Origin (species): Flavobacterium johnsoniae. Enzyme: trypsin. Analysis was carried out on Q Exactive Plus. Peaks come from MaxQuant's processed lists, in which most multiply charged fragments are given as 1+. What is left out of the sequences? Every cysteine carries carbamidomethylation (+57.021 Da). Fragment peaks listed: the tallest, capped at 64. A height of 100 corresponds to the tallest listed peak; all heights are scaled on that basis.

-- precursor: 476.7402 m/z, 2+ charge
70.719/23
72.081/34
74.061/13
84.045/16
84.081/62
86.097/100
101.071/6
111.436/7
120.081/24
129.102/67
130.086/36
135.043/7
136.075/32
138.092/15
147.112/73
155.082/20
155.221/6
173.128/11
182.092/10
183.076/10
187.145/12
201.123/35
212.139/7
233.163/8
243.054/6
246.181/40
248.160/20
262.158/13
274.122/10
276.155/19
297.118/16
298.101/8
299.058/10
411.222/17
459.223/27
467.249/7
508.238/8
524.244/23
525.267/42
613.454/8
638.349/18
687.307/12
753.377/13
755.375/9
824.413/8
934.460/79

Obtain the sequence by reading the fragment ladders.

In neutral form, the 2+ precursor at m/z 476.7402 has a mass of 951.466 Da.

The y-ion series, read from the C-terminus, with a start of 19.018 (water plus a proton):
y1 147.112: +128.094 = K
y2 248.160: +101.048 = T
y3 411.222: +163.062 = Y
y4 525.267: +114.045 = N
y5 638.349: +113.082 = L/I
y6 753.377: +115.028 = D
y7 824.413: +71.036 = A
Last y ion to MH+: 128.06 = Q

QADINYTK is the matched peptide, and its calculated mass is 951.466 Da. Telling L from I takes more than these masses.

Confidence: 99%
Matched peaks: 74.061 is immonium T, 84.045 is immonium Q-NH3, 84.081 is immonium K-NH3, 86.097 is immonium L/I, 101.071 is a1, 129.102 is y1-H2O, 130.086 is y1-NH3, 136.075 is immonium Y, 147.112 is y1, 182.092 is b2-H2O, 183.076 is b2-NH3, 248.160 is y2, 297.118 is b3-H2O, 298.101 is b3-NH3, 411.222 is y3, 508.238 is y4-NH3, 524.244 is b5-H2O, 525.267 is y4, 638.349 is y5, 687.307 is b6-H2O, 753.377 is y6, 824.413 is y7